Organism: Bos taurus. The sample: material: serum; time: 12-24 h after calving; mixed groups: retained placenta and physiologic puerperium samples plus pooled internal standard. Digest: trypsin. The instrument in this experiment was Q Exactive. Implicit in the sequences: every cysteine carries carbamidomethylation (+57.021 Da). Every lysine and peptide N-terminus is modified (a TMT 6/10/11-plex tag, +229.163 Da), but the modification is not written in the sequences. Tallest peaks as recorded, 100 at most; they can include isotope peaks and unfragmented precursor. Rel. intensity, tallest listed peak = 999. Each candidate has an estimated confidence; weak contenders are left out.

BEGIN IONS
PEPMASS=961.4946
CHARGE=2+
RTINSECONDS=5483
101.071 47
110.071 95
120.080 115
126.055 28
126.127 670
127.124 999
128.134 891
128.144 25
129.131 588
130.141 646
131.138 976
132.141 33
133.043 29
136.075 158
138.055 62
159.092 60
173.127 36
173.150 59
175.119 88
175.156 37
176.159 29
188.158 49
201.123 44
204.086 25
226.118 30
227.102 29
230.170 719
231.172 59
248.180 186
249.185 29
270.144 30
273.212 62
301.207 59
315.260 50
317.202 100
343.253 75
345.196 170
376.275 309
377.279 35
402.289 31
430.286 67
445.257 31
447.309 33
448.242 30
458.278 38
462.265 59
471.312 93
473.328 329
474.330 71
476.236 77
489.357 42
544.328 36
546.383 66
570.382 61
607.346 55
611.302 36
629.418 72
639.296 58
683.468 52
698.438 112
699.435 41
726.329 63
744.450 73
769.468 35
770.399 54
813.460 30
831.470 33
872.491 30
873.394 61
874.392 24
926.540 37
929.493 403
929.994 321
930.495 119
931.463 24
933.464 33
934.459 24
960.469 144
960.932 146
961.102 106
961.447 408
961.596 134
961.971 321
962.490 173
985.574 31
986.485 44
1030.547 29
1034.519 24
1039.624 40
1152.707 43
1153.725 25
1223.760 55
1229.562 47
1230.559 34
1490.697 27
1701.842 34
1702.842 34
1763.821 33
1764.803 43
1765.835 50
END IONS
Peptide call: DMYSFLQDM(+15.99)GLK
Confidence in the match: confident, 99%
PTMs: oxidation on M9
Share of listed intensity explained: 64%
Taxon: Bos taurus
Precursor neutral mass: 1920.975 Da
Explained peaks: 101.071 Imm-Q, 120.080 Imm-F, 126.127 reporter ion, 127.124 reporter ion, 128.134 reporter ion, 129.131 reporter ion, 130.141 reporter ion, 131.138 reporter ion, 132.141 reporter ion 13C, 136.075 Imm-Y, 230.170 tag ion, 231.172 tag ion 13C, 317.202 a1, 345.196 b1, 376.275 y1, 377.279 y1 13C, 448.242 a2, 476.236 b2, 489.357 y2, 546.383 y3, 611.302 a3, 629.418 y4-CH4SO, 639.296 b3, 726.329 b4, 873.394 b5, 874.392 b5 13C, 929.493 prec-CH4SO^2, 929.994 prec-CH4SO^2 13C, 930.495 prec-CH4SO^2 13C2, 986.485 b6, 1229.562 b8, 1230.559 b8 13C
Another precursor seems to contribute: LQVLGEGLLAPQPK, charge 2, m/z 961.10; its peaks: 471.312 b2, 473.328 y2, 570.382 b3, 698.438 y4, 769.468 y5, 926.540 b7, 1039.624 b8, 1152.707 b9